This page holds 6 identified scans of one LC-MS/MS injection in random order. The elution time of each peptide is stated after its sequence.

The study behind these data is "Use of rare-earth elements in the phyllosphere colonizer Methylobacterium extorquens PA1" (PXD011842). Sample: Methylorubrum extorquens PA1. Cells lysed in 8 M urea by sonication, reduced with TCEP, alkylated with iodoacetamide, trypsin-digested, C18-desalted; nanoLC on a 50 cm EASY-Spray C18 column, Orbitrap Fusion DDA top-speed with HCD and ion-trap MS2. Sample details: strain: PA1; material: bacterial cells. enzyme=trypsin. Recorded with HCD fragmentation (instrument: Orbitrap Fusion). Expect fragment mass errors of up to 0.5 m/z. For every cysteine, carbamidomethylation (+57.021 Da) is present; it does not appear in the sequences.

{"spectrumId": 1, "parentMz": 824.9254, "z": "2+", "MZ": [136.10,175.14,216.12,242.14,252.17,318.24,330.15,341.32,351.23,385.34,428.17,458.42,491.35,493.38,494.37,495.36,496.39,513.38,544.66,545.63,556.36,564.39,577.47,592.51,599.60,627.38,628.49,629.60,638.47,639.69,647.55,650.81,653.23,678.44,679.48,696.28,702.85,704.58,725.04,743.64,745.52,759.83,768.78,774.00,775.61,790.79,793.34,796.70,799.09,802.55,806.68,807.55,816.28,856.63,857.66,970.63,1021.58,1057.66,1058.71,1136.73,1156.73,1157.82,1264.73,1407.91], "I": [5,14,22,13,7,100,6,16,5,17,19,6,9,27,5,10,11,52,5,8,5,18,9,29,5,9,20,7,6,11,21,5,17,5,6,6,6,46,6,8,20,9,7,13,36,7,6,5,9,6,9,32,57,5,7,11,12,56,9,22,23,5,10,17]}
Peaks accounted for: y1 175.14; b2 242.14; y3 385.34; b5 493.38; b5 iso1 494.37; y4-H2O 495.36; y4-NH3 496.39; y4 513.38; a6 564.39; b6 592.51; y5 628.49; y5 iso1 629.60; y11-H2O++ 638.47; y11++ 647.55; b7 679.48; y13++ 704.58; y6 743.64; y14++ 768.78; b8-H2O 775.61; b8 793.34; precursor-H2O++ 816.28; y7 856.63; y8 970.63; b10 1021.58; y9 1057.66; y9 iso1 1058.71; b11 1136.73; y10 1156.73; y10 iso1 1157.82; b12 1264.73; y13 1407.91
Possible peptides:
* LQGGHVSNLDDQPLR: firm
Retention time: 34.5 min

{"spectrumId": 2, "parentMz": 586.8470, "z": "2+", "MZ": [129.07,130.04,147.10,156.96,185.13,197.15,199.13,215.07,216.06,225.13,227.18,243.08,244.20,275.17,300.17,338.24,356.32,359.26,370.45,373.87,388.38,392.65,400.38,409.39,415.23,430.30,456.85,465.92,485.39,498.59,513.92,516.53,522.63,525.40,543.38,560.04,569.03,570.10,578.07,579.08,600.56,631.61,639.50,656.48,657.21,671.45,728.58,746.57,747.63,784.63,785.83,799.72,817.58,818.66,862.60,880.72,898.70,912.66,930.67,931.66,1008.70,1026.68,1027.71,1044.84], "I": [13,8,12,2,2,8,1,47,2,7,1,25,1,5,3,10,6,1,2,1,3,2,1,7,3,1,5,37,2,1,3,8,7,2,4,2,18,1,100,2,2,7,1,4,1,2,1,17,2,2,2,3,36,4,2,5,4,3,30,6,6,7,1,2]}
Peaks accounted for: y1 147.10; a2 215.07; b2-H2O 225.13; b2 243.08; y2 275.17; b3-H2O 338.24; b3 356.32; y3-H2O 370.45; y3 388.38; y8++ 465.92; y4 516.53; y9++ 522.63; precursor-H2O++ 578.07; y5 631.61; y6 746.57; y6 iso1 747.63; y7 817.58; y7 iso1 818.66; b8-H2O 880.72; b8 898.70; y8-H2O 912.66; y8 930.67; y8 iso1 931.66; b9-H2O 1008.70
Possible peptides:
* EILADDKLKK: firm
Retention time: 20.7 min

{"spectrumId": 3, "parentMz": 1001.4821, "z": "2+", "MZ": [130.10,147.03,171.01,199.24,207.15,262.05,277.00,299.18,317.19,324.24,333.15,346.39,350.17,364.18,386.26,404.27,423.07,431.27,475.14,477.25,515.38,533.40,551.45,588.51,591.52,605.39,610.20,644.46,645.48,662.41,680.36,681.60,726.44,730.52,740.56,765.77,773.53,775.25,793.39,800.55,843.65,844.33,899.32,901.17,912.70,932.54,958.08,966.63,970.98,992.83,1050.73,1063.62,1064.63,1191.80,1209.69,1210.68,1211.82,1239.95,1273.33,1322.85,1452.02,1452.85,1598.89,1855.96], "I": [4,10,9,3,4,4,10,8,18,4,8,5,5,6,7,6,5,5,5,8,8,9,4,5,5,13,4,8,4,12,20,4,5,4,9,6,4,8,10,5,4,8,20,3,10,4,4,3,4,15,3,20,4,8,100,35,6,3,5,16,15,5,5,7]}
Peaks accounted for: y1-NH3 130.10; y1 147.03; b2-H2O 171.01; y2 262.05; b3-H2O 299.18; b3 317.19; y3 333.15; b4-H2O 386.26; b4 404.27; b5-H2O 533.40; b5 551.45; y10++ 605.39; b6-H2O 662.41; b6 680.36; y12++ 726.44; b7-H2O 775.25; b7 793.39; y14++ 843.65; y7 912.70; y16++ 958.08; precursor-H2O++ 992.83; y10-H2O 1191.80; y10 1209.69; y10 iso1 1210.68; y11 1322.85; y12 1452.02; y12 iso1 1452.85; y13 1598.89; b16 1855.96
Possible peptides:
* STQSFEIPAEFREFADK: firm
Retention time: 76.7 min

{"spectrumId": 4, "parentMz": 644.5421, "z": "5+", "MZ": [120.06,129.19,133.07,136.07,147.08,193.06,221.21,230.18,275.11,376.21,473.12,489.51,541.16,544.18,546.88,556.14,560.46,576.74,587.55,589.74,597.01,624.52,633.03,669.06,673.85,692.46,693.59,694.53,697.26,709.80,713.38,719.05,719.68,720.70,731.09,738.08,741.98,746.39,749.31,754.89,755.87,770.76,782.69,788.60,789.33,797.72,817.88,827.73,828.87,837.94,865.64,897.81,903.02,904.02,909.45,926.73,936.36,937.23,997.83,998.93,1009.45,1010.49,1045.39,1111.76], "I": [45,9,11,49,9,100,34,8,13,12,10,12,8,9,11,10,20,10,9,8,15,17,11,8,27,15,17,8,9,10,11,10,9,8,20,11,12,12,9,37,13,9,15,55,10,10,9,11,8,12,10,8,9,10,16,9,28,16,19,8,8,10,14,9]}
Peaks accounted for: Imm-F 120.06; y1-H2O 129.19; Imm-Y 136.07; y1 147.08; a2 193.06; b2 221.21; y3 376.21; y4 489.51; y11++ 556.14; y5 560.46; y12++ or y17+++ 624.52; y18+++ or y6 673.85; y20+++ 731.09; y21+++ 754.89; y7 770.76; y22+++ 788.60; y8 827.73; y9 926.73; y17++ 936.36; y10 997.83; y10 iso1 998.93; y18++ 1009.45; y19++ 1045.39; b20++ 1111.76
Possible peptides:
* GYGGCNTFTATAFPLREQHLAVGPLALTKK: firm
Retention time: 70.2 min

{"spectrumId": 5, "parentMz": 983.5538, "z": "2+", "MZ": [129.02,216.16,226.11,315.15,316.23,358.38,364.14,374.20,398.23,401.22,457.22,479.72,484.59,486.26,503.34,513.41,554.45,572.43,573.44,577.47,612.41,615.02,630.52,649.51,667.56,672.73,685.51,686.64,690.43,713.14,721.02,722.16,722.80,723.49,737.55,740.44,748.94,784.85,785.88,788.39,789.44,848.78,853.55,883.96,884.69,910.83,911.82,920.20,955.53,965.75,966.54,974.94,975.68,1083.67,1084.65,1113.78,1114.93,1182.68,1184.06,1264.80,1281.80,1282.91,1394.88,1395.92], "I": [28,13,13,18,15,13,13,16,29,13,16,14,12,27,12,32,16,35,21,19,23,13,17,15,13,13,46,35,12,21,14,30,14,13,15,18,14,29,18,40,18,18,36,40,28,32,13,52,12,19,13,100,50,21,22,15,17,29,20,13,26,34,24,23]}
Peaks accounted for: b4 358.38; y3 398.23; y4 513.41; b6-H2O 554.45; b6 572.43; y5 612.41; b7-H2O 667.56; b7 685.51; y6-NH3 723.49; y6 740.44; y15++ 848.78; y7 853.55; y16++ 883.96; b17++ 910.83; precursor-H2O++ 974.94; y9 1083.67; b11 1113.78; y10 1182.68; y11 1281.80; y12 1394.88; y12 iso1 1395.92
Possible peptides:
* AKASTLIVVDDIKVDNHK: firm
Retention time: 41.5 min

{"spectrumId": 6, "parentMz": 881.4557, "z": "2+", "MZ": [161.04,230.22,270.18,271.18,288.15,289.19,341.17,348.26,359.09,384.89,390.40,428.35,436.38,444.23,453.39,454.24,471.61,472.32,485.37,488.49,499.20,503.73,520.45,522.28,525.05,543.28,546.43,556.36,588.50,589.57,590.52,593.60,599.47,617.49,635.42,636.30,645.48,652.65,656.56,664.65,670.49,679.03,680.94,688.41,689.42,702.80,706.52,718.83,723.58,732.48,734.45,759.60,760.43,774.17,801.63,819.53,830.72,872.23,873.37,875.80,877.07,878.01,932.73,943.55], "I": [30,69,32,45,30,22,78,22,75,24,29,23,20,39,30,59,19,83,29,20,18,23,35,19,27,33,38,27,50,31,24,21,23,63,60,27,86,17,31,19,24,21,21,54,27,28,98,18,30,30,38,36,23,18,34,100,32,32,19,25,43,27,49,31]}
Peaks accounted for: y2 161.04; b3-H2O 270.18; b3 288.15; b4 359.09; y4 390.40; b5 472.32; y6 588.50; b6-H2O 617.49; b6 635.42; b6 iso1 636.30; y7 645.48; b7-H2O 688.41; b7-H2O iso1 689.42; b7 706.52; y8 759.60; y8 iso1 760.43; b8-H2O 801.63; b8 819.53; y9 830.72; b9 932.73; y10 943.55
Possible peptides:
* DATALYALLANGPTTQAA: firm
Retention time: 108.5 min